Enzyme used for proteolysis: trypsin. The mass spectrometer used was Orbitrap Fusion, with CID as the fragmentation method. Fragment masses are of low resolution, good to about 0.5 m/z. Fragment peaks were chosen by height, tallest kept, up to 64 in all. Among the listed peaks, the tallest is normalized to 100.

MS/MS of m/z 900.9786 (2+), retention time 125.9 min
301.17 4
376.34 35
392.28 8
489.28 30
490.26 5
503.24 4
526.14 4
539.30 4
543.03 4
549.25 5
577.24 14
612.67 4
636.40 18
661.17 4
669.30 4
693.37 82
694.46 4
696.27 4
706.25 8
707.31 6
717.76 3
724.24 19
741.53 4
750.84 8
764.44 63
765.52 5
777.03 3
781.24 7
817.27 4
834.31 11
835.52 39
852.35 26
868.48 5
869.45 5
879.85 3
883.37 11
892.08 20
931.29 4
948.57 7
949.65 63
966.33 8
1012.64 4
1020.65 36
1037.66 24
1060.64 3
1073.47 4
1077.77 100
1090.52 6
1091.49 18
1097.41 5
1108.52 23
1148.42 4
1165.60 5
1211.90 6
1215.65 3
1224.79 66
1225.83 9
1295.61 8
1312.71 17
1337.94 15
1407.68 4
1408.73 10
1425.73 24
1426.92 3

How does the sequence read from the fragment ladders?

The precursor, m/z 900.9786 with charge state 2+, has neutral mass 1799.943 Da.

y series, C-terminal end first, starting from the mass of water plus a proton (19.018):
y1 376.34: +357.32 = K(+229.16)
y2 489.28: +112.94 = L/I
y3 636.40: +147.12 = F
y4 693.37: +56.97 = G
y5 764.44: +71.07 = A
y6 835.52: +71.08 = A
y7 949.65: +114.13 = N
y8 1020.65: +71.00 = A
y9 1077.77: +57.12 = G
y10 1224.79: +147.02 = F
y11 1337.94: +113.15 = L/I
Step from the last y ion to MH+: 463.01 = a gap (residues unknown)

b series, read from the N-terminus, starting from a proton (1.007):
b(n) 301.17: +300.16 = a gap that could be H + Y, or N + W
b(n) 577.24: +276.07 = a gap that could be E + F, or E + M(+15.99), or L/I + Y
b(n) 724.24: +147.00 = F
b(n) 781.24: +57.00 = G
b(n) 852.35: +71.11 = A
b(n) 966.33: +113.98 = N
b(n) 1037.66: +71.33 = A
b(n) 1108.52: +70.86 = A
b(n) 1165.60: +57.08 = G
b(n) 1312.71: +147.11 = F
b(n) 1425.73: +113.02 = L/I
Gap between the last b ion and the whole peptide (MH+, less water): 357.21 = K(+229.16)

Across the two ladders, b 301.17 to the complement of y 1337.94: 162.85 = Y

Combined: <gap 300.16>YLFGANAAGFLK(+229.16). These steps give only the mass of each gap. L is written for L/I.

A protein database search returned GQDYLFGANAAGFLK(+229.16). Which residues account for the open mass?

GQD weighs 300.107, for the gap of 300.16.
Total: 1799.941 Da calculated, 1799.943 Da from the precursor.

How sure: high, 99%
Fragment annotation: 301.17 b3, 376.34 y1, 489.28 y2, 490.26 y2 M+1, 539.30 y9^2, 549.25 a5, 577.24 b5, 636.40 y3, 693.37 y4, 694.46 y4 M+1, 696.27 a6, 706.25 b6-H2O, 724.24 b6, 764.44 y5, 765.52 y5 M+1, 781.24 b7, 834.31 b8-H2O, 835.52 y6, 852.35 b8, 892.08 precursor-H2O^2, 948.57 b9-H2O, 949.65 y7, 966.33 b9, 1020.65 y8, 1037.66 b10, 1060.64 y9-NH3, 1077.77 y9, 1090.52 b11-H2O, 1091.49 b11-NH3, 1108.52 b11, 1148.42 b12-NH3, 1165.60 b12, 1224.79 y10, 1225.83 y10 M+1, 1295.61 b13-NH3, 1312.71 b13, 1337.94 y11, 1407.68 b14-H2O, 1408.73 b14-NH3, 1425.73 b14, 1426.92 b14 M+1